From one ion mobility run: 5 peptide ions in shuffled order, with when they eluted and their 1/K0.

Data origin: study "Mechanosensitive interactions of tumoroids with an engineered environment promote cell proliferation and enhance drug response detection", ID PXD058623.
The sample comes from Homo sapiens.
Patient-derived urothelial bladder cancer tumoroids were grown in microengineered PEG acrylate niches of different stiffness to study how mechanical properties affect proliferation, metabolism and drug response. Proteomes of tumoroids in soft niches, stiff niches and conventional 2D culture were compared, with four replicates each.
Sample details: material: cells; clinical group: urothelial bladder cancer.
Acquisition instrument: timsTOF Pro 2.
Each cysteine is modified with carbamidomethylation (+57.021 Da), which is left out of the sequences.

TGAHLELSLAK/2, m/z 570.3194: 20.5 min, 1/K0 0.866
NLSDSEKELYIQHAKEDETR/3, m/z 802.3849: 16.1 min, 1/K0 0.987
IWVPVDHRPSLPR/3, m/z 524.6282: 23.4 min, 1/K0 0.845
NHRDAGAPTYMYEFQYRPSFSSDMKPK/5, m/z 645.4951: 27.5 min, 1/K0 0.917
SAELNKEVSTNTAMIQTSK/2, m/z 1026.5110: 17.9 min, 1/K0 1.190